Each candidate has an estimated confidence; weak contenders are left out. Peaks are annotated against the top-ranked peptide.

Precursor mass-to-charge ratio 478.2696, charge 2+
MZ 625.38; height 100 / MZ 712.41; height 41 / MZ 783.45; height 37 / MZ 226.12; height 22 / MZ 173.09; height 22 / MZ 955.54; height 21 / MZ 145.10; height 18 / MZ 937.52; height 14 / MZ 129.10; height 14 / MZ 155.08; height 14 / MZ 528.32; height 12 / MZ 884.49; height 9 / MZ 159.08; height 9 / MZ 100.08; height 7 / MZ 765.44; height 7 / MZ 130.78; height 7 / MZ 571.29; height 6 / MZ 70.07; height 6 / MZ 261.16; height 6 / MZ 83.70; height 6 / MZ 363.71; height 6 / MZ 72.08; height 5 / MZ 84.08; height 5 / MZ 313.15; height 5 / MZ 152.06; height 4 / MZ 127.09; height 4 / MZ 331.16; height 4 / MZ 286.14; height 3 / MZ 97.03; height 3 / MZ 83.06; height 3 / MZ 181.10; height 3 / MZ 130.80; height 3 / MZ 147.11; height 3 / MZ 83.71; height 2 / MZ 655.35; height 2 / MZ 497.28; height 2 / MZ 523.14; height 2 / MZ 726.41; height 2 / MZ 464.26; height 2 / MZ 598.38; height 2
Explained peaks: immonium P (70.07); immonium K-17 (84.08); y1-18 (129.10); a2 (145.10); y1 (147.11); b2-18 (155.08); AS internal (159.08); b2 (173.09); b3-18 (226.12); b4-18 (313.15); b4 (331.16); y4 (528.32); y5 (625.38); y6 (712.41); y7-18 (765.44); y7 (783.45); y8 (884.49)
Leading candidate: ATASPPRQK (99%)
Modifications: none
Calculated monoisotopic mass: 954.5247 Da
Precursor error: -0.0 ppm
Backbone bonds with an ion: 6 of 8
Protein: Serine/arginine repetitive matrix protein 2 (SRRM2, Q9UQ35)
Protein's organism: Homo sapiens
Order not shown by the fragments: P6-Q8

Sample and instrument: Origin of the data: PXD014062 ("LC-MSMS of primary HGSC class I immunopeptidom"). The sample was prepared from Homo sapiens. Keep in mind that nobody digested this sample with a protease before measuring it. Data acquired on Q Exactive HF.